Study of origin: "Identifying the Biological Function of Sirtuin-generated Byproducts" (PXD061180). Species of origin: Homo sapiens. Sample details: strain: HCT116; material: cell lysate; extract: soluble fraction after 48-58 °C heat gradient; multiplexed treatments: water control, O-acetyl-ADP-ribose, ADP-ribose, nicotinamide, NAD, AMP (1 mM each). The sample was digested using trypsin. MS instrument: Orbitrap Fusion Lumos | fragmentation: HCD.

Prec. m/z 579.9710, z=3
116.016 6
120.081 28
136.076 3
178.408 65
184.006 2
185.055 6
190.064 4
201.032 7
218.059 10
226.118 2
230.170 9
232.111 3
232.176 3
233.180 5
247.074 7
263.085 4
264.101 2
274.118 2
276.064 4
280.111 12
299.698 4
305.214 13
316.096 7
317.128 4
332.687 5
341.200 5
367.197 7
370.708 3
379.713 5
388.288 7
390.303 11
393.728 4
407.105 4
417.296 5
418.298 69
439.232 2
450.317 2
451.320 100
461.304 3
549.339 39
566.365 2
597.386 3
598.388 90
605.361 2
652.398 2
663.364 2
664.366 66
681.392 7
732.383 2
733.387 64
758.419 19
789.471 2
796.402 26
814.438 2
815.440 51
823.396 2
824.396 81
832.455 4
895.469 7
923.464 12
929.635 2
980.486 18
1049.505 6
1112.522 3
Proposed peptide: [+304.2071]-IMDC[+57.0215]VGC[+57.0215]FK[+304.2071]
Estimated confidence: 99%
Competing matches: none
Modified residues: a TMTpro tag on the N-terminus, carbamidomethylation on C4, carbamidomethylation on C7 and a TMTpro tag on K9; Elemental formula: C63[13C]14H126N14[15N]4O20S3; Share of listed intensity explained: 70%; Backbone bonds with an ion: 8 of 8; Source protein: ERO1-like protein alpha (ERO1A, Q96HE7); Location: 388-396; Species: Homo sapiens; Measured neutral mass: 1736.891 Da
Assignments: 451.32 y1, 598.39 y2, 299.70 y2 2+, 758.42 y3, 379.71 y3 2+, 815.44 y4, 418.30 b1, 549.34 b2, 664.37 b3, 824.40 b4, 923.46 b5, 980.49 b6, 390.30 a1, 796.40 a4, 895.47 a5, 190.06 internal-GC[+57.0215]-CO, 218.06 internal-GC[+57.0215], 247.07 internal-MD, 276.06 internal-DC[+57.0215], 317.13 internal-C[+57.0215]VG, 407.11 internal-MDC[+57.0215], 120.08 Imm-F, 305.21 intact tag